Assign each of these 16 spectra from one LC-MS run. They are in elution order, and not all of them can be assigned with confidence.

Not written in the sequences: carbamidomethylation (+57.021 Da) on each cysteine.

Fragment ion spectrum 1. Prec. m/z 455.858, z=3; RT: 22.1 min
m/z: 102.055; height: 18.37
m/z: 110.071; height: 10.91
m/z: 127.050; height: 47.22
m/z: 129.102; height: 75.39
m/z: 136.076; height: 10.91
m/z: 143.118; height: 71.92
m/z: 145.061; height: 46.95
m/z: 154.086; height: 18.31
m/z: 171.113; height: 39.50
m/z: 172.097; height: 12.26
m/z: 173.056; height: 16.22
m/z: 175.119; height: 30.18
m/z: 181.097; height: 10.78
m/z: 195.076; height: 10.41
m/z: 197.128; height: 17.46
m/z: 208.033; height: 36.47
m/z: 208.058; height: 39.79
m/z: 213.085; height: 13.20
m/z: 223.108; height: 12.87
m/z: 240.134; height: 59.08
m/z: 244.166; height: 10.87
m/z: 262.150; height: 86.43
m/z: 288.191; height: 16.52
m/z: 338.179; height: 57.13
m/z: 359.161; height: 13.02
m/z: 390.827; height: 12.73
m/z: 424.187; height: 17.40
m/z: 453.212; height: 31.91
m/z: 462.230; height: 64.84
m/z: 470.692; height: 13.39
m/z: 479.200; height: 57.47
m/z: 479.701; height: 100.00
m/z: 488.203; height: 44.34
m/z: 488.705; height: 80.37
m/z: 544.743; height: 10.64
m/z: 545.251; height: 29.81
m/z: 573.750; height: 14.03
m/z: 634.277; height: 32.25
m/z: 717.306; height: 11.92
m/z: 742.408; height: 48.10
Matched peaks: nothing assigned
Sequence: none found
Neutral mass: 1364.552 Da

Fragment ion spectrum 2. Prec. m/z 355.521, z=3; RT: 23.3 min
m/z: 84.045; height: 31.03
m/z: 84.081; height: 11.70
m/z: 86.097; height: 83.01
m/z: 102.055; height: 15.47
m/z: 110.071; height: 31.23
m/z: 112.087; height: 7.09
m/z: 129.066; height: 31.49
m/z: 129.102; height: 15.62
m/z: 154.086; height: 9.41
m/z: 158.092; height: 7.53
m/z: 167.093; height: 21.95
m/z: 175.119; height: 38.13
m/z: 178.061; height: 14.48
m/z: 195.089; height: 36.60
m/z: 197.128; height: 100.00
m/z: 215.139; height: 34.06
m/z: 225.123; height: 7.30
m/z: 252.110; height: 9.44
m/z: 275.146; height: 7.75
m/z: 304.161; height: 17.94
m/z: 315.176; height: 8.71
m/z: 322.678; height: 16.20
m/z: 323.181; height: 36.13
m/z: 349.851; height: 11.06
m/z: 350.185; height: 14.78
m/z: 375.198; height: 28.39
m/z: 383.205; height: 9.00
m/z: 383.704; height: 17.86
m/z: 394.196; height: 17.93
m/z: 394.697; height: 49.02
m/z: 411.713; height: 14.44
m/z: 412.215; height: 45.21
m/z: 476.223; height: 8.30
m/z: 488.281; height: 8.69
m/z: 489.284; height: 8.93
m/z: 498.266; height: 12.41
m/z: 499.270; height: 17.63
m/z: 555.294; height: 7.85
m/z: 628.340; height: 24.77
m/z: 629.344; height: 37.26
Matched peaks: nothing assigned
Sequence: unassigned
Neutral mass: 1063.541 Da

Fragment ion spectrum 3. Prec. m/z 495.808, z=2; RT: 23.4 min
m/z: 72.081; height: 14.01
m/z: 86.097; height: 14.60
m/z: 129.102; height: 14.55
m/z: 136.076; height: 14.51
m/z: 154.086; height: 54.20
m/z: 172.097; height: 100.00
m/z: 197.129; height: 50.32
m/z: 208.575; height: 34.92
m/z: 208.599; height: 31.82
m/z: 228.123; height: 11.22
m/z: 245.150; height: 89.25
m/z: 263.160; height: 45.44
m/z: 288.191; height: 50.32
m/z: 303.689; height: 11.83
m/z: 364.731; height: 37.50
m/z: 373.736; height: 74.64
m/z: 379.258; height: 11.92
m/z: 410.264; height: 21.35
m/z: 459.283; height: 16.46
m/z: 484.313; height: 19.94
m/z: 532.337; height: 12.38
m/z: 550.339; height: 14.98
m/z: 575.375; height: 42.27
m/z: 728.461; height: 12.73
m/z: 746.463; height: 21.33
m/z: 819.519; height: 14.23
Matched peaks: nothing assigned
Sequence: no confident match
Neutral mass: 989.601 Da

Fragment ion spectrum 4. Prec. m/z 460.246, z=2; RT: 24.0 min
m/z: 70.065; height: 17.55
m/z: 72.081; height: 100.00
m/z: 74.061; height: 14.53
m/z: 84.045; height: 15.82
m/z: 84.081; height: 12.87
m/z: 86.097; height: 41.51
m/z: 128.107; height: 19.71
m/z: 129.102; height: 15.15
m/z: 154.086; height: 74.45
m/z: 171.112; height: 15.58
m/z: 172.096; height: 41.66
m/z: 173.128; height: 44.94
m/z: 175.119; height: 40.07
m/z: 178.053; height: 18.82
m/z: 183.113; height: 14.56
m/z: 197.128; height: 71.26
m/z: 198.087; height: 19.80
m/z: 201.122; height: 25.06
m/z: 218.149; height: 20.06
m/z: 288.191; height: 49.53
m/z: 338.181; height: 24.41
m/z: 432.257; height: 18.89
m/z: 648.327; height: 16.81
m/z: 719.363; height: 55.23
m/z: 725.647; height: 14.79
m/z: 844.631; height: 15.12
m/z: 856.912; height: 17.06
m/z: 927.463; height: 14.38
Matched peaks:
  175.119 y1 +R
  432.257 y4 +VSA
  648.327 y6 +TD
  719.363 y7 +A
  201.122 b2 +VT
  183.113 b2-H2O
  173.128 a2
  72.081 imm V
  74.061 imm T
Sequence: VTATDVSAR, 85%
Calculated mass: 918.4771 Da
Bonds covered: 4 of 8
Neutral mass: 918.477 Da
Order taken from the database: V1-T2, T4-D5, V6-A8

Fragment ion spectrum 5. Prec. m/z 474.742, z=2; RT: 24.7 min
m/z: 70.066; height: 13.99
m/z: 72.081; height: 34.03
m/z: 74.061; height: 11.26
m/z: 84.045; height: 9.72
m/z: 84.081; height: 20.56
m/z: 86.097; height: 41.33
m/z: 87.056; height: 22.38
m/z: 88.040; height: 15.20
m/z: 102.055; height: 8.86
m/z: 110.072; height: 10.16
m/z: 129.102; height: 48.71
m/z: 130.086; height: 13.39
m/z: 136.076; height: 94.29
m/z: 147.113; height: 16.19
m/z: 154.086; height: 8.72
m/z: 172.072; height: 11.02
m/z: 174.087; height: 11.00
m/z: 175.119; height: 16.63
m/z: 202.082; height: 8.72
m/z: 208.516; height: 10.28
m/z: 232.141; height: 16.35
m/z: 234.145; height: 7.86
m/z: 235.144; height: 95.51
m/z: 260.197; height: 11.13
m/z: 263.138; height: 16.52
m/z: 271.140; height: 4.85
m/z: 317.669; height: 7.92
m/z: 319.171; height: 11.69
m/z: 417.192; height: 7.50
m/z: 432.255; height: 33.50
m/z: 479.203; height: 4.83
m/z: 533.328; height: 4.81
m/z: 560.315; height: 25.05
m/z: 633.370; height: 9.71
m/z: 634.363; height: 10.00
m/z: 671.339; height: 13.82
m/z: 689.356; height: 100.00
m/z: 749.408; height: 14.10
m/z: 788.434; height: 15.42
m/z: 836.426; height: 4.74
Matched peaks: nothing assigned
Sequence: unassigned
Neutral mass: 947.469 Da

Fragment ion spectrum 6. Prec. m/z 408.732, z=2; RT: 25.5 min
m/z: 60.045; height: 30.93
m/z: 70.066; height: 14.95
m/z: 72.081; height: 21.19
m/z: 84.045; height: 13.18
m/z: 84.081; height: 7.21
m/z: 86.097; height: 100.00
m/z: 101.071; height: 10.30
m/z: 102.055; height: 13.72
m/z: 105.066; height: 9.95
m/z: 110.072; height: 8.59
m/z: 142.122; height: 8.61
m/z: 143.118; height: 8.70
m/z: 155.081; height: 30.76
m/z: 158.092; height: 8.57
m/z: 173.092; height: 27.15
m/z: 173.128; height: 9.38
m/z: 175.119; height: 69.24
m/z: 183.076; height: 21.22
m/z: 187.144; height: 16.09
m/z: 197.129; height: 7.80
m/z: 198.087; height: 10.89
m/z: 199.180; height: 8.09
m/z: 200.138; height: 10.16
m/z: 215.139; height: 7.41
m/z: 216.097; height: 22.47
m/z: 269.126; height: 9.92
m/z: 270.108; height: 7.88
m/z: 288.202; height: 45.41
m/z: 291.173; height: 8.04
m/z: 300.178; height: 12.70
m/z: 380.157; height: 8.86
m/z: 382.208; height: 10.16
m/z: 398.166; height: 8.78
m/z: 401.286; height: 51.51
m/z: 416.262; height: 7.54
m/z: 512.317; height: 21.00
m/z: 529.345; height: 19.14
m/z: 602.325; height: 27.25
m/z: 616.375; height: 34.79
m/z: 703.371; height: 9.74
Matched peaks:
  175.119 y1 +R
  288.202 y2 +I
  401.286 y3 +I
  529.345 y4 +Q
  616.375 y5 +S
  158.092 y1-NH3
  512.317 y4-NH3
  300.178 y5-NH3^2+
  183.076 b2-H2O
  270.108 b3-H2O
  398.166 b4-H2O
  102.055 a1
  173.092 a2
  198.087 SQ-H2O internal
  216.097 SQ internal
  60.045 imm S
  84.045 imm E-H2O
  86.097 imm L/I
  101.071 imm Q
Sequence: EASQIIR, 95%
Calculated mass: 815.4501 Da
Bonds covered: 5 of 6
Neutral mass: 815.449 Da
Order taken from the database: E1-A2

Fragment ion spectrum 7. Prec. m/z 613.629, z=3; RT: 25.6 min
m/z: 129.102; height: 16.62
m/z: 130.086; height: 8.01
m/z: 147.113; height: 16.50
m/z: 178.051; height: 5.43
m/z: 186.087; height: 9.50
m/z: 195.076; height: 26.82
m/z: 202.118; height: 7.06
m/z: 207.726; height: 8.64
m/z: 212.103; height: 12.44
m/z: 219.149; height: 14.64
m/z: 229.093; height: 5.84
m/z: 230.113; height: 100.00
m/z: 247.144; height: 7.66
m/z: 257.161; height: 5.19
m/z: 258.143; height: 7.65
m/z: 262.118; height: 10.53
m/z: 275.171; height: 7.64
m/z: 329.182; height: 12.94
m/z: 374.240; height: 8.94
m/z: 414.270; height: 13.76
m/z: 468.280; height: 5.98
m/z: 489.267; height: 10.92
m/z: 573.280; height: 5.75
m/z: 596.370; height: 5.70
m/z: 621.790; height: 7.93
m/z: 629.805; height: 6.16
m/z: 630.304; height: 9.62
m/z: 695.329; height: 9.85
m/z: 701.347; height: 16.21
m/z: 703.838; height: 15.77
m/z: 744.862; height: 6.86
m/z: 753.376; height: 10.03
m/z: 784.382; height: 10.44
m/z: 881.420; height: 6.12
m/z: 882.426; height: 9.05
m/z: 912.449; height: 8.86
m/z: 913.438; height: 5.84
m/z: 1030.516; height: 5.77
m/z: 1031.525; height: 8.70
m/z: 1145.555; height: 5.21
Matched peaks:
  695.329 y5
Sequence: VAGAWAQLM[+15.9949]AELDYER, 55%
Neutral mass: 1837.865 Da

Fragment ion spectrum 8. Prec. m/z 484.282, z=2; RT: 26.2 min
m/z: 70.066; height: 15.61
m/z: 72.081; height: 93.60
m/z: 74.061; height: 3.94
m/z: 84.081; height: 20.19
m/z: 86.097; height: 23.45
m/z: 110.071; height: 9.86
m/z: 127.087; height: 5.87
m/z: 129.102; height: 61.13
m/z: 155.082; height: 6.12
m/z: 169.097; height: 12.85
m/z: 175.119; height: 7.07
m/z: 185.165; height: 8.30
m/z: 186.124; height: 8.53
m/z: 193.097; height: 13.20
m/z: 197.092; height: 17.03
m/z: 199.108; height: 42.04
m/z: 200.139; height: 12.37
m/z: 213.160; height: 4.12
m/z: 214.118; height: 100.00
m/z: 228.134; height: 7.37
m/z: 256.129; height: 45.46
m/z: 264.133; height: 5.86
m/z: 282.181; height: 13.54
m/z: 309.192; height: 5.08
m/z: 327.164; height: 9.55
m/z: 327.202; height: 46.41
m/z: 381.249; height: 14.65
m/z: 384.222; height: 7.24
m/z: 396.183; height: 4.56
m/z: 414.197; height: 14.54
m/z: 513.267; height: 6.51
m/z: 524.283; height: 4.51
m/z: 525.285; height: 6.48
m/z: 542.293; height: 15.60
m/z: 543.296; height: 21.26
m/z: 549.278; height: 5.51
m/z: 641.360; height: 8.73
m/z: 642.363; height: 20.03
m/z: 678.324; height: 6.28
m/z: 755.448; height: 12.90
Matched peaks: nothing assigned
Sequence: no reliable match
Neutral mass: 966.549 Da

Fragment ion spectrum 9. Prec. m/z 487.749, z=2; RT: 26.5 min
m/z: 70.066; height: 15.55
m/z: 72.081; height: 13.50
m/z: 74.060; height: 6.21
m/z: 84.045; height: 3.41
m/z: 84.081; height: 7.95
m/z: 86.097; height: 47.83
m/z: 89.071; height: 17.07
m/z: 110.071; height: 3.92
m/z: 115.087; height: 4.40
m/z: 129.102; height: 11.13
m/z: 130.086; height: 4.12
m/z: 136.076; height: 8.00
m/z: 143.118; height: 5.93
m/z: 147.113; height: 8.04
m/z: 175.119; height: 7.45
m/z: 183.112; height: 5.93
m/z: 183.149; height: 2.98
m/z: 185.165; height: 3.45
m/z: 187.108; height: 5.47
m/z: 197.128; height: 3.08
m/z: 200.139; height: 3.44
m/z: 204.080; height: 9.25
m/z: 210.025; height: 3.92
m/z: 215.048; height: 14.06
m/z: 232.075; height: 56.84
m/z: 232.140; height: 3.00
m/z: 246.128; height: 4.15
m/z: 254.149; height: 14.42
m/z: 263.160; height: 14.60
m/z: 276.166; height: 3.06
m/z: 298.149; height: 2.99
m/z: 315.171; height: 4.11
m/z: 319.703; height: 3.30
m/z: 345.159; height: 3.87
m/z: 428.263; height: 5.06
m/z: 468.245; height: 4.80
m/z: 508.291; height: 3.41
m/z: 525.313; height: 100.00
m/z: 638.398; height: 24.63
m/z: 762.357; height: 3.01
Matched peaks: nothing assigned
Sequence: no reliable match
Neutral mass: 973.483 Da

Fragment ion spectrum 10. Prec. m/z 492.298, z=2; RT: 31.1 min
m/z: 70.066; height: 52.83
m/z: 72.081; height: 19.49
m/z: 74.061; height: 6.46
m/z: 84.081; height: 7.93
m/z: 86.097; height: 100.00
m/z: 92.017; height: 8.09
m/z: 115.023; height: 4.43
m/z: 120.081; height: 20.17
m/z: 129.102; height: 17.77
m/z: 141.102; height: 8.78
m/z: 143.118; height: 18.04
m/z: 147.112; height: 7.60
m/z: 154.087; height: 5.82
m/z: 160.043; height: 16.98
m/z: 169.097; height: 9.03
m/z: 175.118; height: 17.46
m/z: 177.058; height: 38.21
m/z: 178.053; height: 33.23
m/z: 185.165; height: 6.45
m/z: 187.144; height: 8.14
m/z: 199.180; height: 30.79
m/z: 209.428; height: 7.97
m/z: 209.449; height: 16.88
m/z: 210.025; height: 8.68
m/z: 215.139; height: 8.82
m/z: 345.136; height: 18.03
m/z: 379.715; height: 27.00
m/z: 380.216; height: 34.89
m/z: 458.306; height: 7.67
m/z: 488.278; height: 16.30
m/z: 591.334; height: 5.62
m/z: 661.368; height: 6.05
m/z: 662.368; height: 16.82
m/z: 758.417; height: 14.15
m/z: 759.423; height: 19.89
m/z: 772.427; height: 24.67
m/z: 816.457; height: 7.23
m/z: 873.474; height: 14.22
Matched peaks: nothing assigned
Sequence: unidentified
Neutral mass: 982.581 Da

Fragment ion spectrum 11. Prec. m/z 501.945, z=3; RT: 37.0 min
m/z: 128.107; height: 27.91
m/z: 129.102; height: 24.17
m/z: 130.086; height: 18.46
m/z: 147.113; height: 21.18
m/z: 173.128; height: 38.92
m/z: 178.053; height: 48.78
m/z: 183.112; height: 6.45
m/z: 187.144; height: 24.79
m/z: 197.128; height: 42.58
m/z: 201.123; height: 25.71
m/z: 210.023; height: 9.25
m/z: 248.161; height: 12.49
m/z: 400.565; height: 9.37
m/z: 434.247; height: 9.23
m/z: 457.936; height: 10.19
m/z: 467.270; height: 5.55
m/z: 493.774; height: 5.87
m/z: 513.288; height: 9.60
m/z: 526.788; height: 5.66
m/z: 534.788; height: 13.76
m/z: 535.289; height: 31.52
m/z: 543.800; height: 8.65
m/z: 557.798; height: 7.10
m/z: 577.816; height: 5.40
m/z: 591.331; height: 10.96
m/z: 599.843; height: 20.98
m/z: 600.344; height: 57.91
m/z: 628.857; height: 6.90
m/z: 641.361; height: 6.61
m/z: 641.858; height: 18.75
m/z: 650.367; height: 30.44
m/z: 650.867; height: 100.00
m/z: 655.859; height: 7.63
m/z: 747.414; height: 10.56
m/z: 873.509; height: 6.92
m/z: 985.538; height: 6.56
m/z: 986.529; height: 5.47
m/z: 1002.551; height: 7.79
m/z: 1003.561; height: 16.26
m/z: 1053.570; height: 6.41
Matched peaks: nothing assigned
Sequence: no peptide assigned
Neutral mass: 1502.813 Da

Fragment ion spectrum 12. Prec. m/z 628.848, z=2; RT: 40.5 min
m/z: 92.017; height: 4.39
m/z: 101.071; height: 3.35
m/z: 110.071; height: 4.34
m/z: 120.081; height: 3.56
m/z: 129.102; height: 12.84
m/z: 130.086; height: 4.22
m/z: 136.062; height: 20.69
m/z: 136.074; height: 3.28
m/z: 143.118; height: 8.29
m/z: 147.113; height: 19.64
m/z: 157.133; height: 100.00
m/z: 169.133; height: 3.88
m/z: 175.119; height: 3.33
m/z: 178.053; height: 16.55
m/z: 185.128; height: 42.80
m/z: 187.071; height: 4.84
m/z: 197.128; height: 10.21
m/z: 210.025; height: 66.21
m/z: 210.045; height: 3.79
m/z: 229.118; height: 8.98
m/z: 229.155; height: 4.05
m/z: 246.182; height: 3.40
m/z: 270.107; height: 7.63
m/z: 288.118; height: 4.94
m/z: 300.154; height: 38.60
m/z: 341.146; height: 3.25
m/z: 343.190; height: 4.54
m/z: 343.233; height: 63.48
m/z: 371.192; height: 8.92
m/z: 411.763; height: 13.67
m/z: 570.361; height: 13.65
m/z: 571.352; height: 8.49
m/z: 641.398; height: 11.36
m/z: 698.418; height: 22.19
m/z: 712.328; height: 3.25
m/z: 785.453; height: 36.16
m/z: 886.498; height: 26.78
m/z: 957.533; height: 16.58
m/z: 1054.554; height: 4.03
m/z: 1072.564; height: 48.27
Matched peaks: nothing assigned
Sequence: not identified
Neutral mass: 1255.681 Da

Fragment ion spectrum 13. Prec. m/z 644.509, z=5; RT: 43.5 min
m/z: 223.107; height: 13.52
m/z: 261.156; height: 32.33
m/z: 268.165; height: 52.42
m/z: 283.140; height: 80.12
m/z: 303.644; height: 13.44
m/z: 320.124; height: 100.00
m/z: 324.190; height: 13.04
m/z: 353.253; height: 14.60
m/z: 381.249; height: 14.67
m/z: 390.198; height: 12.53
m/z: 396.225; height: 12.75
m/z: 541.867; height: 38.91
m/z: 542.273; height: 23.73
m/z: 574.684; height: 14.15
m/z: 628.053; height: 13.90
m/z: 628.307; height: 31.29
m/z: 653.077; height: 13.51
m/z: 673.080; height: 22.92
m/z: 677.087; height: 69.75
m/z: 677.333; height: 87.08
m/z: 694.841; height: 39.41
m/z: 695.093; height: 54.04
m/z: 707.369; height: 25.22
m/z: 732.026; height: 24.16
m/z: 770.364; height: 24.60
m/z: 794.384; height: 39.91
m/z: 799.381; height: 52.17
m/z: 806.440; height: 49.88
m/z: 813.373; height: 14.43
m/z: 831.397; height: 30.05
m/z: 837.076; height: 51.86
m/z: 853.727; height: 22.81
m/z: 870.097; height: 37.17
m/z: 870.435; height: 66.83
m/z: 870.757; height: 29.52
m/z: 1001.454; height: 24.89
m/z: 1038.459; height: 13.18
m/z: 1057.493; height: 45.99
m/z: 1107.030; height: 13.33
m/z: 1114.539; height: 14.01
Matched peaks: nothing assigned
Sequence: unassigned
Neutral mass: 3217.509 Da

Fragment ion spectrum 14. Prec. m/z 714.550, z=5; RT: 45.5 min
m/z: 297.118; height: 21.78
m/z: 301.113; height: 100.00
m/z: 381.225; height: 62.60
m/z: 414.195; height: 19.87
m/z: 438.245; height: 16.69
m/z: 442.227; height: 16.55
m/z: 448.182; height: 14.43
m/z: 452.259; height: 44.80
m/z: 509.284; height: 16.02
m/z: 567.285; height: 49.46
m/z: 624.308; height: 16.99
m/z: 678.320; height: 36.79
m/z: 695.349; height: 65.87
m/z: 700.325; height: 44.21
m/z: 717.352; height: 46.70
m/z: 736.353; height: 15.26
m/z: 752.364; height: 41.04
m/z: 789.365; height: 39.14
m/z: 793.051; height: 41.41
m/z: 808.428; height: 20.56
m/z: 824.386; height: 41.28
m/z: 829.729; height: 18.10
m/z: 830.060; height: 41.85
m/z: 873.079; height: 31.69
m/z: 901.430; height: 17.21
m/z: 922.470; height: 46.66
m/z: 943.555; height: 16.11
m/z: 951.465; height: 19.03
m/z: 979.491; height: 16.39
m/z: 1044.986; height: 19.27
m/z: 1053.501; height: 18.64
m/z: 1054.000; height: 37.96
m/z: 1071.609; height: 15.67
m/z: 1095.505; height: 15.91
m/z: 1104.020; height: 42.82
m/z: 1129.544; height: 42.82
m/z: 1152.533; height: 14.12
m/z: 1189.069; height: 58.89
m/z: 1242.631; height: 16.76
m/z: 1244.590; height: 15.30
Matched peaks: nothing assigned
Sequence: unknown
Neutral mass: 3567.714 Da

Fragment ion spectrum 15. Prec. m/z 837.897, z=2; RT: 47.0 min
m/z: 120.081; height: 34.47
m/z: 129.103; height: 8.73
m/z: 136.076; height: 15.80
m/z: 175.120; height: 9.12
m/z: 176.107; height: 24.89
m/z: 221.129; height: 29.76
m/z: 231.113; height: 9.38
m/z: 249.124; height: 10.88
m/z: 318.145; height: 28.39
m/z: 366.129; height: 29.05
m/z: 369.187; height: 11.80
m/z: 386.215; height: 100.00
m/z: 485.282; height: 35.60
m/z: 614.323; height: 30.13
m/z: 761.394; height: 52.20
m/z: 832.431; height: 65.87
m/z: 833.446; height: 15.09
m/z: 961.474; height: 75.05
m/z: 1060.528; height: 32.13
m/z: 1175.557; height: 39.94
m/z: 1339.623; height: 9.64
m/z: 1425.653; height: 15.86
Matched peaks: nothing assigned
Sequence: no confident match
Neutral mass: 1673.779 Da
Seems to contain ions of: FTSYDVEAFEVPGGR (2+), giving y1 175.120, b2 249.124, y4 386.215, y5 485.282, y6 614.323, y7 761.394, y8 832.431, y9 961.474

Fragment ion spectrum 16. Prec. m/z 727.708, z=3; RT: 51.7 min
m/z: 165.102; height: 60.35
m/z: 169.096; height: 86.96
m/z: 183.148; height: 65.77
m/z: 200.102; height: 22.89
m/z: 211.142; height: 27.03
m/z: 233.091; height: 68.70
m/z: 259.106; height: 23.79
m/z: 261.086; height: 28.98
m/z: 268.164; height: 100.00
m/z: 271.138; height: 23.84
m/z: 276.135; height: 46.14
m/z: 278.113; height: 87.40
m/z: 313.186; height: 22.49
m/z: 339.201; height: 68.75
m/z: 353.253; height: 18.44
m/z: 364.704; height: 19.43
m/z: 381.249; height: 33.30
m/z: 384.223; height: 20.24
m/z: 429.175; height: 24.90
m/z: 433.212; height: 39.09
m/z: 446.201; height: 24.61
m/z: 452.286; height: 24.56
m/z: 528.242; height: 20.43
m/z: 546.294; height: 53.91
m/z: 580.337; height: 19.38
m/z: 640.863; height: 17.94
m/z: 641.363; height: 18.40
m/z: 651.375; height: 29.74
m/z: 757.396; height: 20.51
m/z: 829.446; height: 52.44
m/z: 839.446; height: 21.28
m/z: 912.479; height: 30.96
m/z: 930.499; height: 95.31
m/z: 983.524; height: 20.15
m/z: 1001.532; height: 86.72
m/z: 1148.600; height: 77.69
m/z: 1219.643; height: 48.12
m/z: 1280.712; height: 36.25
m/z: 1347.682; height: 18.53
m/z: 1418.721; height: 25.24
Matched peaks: nothing assigned
Sequence: no peptide assigned
Neutral mass: 2180.102 Da

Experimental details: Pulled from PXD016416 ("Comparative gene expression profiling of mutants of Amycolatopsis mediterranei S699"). Sample source (organism): Amycolatopsis mediterranei S699. Sample details: material: cells. Proteins were digested with trypsin. Instrument: Q Exactive.